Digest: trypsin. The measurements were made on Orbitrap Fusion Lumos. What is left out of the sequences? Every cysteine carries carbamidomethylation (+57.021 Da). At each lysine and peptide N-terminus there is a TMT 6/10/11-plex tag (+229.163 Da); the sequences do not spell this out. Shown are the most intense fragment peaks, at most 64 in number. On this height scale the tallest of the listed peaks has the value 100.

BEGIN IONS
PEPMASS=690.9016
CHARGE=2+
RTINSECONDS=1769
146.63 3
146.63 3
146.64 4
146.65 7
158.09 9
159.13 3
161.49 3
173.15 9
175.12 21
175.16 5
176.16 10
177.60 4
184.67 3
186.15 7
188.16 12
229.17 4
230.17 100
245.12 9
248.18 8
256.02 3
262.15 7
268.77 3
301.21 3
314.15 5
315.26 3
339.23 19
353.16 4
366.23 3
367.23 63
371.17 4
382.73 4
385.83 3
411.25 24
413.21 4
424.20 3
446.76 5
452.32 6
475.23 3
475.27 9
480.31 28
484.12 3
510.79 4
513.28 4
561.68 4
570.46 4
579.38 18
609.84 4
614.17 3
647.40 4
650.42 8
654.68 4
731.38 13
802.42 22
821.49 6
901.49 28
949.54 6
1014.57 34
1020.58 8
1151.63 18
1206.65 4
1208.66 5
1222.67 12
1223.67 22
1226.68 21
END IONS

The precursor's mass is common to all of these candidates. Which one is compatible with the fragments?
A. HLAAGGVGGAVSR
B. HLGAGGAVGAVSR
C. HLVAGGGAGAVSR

(C)
How many b and y ions match? 11 for A, 11 for B and 18 for C.

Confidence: 0.99
Fragment ions:
- y(1), 175.12
- y(2), 262.15
- y(9), 731.38
- y(10), 802.42
- y(11), 901.49
- y(12), 1014.57
- b(1), 367.23
- b(2), 480.31
- b(3), 579.38
- b(4), 650.42
- b(6) 2+, 382.73
- b(7), 821.49
- b(7) 2+, 411.25
- b(8) 2+, 446.76
- b(9), 949.54
- b(9) 2+, 475.27
- b(10), 1020.58
- b(10) 2+, 510.79
- y(1)-NH3, 158.09
- y(2)-NH3, 245.12
- a(1), 339.23
- a(2), 452.32
- intact tag, 230.17